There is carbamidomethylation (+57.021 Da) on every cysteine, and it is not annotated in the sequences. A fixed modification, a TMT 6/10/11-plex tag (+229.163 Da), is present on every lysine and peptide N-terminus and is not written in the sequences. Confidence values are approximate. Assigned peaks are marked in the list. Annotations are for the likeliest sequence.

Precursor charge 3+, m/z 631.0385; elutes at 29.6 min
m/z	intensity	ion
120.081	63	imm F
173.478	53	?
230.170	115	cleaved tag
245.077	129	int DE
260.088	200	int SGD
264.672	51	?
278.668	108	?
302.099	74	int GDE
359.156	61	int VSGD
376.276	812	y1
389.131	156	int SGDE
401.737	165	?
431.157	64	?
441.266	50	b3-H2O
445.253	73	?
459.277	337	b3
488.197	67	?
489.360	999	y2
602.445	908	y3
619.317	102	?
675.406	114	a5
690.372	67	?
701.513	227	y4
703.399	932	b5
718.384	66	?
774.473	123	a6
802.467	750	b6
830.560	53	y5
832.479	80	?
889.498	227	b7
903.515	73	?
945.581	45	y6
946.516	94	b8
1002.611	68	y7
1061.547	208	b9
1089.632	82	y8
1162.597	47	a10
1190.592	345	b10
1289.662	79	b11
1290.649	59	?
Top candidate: AGTPFVSGDEVLIK (99%)
Mods: only the fixed ones; Elemental formula: C81[13C]8H145N17[15N]2O25; Calculated monoisotopic mass: 1890.0868 Da; Error: +3.6 ppm; Bond coverage: 10 of 13; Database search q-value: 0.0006; Measured neutral mass: 1890.094 Da; Residues the ladder does not order: A1-T3, P4-F5

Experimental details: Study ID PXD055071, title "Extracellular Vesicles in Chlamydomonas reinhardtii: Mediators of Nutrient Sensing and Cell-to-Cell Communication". The material is from Chlamydomonas reinhardtii. Recorded for this sample: material: extracellular vesicles from culture medium. Proteins were cut into peptides with trypsin. The mass spectrometer used was Orbitrap Fusion, with HCD as the fragmentation method.